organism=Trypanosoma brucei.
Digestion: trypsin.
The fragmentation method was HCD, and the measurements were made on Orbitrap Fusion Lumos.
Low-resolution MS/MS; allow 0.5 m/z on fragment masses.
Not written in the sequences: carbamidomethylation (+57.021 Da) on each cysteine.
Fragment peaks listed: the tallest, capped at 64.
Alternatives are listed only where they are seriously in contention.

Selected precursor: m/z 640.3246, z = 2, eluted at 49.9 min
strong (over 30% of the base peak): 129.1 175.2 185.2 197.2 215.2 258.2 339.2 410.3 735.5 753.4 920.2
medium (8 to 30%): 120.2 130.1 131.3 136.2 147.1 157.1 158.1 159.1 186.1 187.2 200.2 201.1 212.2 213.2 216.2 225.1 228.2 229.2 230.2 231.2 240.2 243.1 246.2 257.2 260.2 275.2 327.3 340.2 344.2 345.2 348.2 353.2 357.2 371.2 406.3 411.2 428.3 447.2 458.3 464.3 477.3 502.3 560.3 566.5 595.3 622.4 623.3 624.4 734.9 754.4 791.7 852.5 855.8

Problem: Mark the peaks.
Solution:
147.1,y1
275.2,y2
406.3,y3
477.3,y4
624.4,y5
753.4,y6
852.5,y7
243.1,b2
357.2,b3
428.3,b4
129.1,y1-H2O
257.2,y2-H2O
258.2,y2-NH3
225.1,b2-H2O
339.2,b3-H2O
410.3,b4-H2O
215.2,a2
120.2,imm F
754.4,y6 13C

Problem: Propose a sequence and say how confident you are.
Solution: ELNAVEFAMQK - 99%

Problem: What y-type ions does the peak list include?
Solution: y1, y2, y3, y4, y5, y6 and y7.

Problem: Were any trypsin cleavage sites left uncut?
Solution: No, none.